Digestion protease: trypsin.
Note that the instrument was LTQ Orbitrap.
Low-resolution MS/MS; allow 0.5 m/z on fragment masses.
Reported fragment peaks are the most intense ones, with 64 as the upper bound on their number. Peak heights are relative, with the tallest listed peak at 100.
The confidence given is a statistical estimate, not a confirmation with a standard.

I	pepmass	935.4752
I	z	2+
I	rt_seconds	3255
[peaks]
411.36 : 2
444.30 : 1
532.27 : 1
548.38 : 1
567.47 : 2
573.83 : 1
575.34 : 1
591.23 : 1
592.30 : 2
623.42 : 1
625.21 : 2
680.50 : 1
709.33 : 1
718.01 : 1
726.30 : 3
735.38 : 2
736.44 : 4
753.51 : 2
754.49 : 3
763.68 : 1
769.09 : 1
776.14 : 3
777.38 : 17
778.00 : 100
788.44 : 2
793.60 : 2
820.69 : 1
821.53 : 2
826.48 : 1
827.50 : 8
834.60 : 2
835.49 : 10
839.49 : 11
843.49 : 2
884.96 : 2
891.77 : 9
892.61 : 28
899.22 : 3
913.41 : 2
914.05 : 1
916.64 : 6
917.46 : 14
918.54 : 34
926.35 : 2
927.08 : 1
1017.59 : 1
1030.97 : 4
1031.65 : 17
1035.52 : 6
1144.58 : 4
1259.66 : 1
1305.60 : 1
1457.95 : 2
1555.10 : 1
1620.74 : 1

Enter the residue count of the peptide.
A total of 17 residues.

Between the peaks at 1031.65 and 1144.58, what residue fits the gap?
The difference is 112.93, which corresponds to leucine or isoleucine (L/I), residue mass 113.08.

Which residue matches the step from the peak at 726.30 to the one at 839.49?
Difference 113.19, in line with leucine or isoleucine (L/I) (residue mass 113.08).

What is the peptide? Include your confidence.
SEVPPTDIPVPEETEPK(+6.02) (99%)

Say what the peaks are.
835.49 (y7) | 1031.65 (y9) | 1144.58 (y10) | 778.00 (y14++) | 827.50 (y15++) | 891.77 (y16++) | 726.30 (b7) | 839.49 (b8) | 1035.52 (b10) | 592.30 (y5-NH3) | 916.64 (y8-H2O) | 917.46 (y8-NH3) | 918.54 (b9-H2O) | 926.35 (precursor-H2O++)

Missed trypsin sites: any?
None were missed.